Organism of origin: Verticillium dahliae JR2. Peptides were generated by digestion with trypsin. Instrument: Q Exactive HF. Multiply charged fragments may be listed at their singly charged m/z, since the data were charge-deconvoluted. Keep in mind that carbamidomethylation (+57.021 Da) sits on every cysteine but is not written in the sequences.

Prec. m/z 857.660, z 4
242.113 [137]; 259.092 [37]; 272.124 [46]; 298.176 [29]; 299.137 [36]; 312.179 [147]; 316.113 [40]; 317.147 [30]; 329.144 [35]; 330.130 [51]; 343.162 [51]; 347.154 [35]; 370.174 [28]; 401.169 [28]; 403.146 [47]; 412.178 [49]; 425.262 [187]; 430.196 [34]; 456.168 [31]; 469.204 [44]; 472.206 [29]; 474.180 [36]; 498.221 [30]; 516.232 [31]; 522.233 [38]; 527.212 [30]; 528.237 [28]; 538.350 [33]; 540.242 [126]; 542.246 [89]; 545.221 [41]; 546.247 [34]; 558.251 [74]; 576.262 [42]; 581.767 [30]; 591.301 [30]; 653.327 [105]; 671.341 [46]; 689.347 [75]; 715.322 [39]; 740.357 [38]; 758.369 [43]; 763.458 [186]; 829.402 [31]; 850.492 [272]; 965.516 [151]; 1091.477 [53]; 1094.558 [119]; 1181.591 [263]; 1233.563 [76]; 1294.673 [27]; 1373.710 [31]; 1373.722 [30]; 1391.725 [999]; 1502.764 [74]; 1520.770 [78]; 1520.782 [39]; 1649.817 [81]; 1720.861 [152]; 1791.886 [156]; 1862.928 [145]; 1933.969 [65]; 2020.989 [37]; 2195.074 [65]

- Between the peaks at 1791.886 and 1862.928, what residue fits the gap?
  They sit 71.042 apart, and that matches alanine (A) (residue mass 71.037).

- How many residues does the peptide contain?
  It contains 35 residues.

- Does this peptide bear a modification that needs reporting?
  None.

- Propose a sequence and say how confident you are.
  STASTGALSAEDAASSSAAAAEEPLSEDSPQILHR
Probability correct: 0.99

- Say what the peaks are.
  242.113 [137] b3-18; 259.092 [37] EE internal; 272.124 [46] AAE internal; 298.176 [29] PLS internal; 299.137 [36] n/a; 312.179 [147] y2; 316.113 [40] AED internal; 317.147 [30] ASTG internal; 329.144 [35] b4-18; 330.130 [51] AEE internal; 343.162 [51] AAAE internal; 347.154 [35] b4; 370.174 [28] n/a; 401.169 [28] AAEE internal; 403.146 [47] SAED internal; 412.178 [49] n/a; 425.262 [187] y3; 430.196 [34] b5-18; 456.168 [31] n/a; 469.204 [44] n/a; 472.206 [29] n/a; 474.180 [36] n/a; 498.221 [30] n/a; 516.232 [31] n/a; 522.233 [38] n/a; 527.212 [30] n/a; 528.237 [28] n/a; 538.350 [33] y4; 540.242 [126] n/a; 542.246 [89] PLSED internal; 545.221 [41] n/a; 546.247 [34] n/a; 558.251 [74] b7-18; 576.262 [42] b7; 581.767 [30] n/a; 591.301 [30] y10(2+); 653.327 [105] n/a; 671.341 [46] b8-18; 689.347 [75] b8; 715.322 [39] n/a; 740.357 [38] n/a; 758.369 [43] b9-18; 763.458 [186] y6; 829.402 [31] b10-18; 850.492 [272] y7; 965.516 [151] y8; 1091.477 [53] b12; 1094.558 [119] y9; 1181.591 [263] y10; 1233.563 [76] b14; 1294.673 [27] y11; 1373.710 [31] n/a; 1373.722 [30] y12-18; 1391.725 [999] y12; 1502.764 [74] y13-18; 1520.770 [78] y13; 1520.782 [39] n/a; 1649.817 [81] y14; 1720.861 [152] y15; 1791.886 [156] y16; 1862.928 [145] y17; 1933.969 [65] y18; 2020.989 [37] y19; 2195.074 [65] y21

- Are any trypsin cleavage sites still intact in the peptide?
  Missed sites: 0.

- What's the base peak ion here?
  m/z 1391.725 represents y12, namely the last 12 residues (PLSEDSPQILHR), charge 1+.

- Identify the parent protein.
  Globin-sensor domain-containing protein (BJF96_g12, A0AA44WUN3), residues 76 to 110.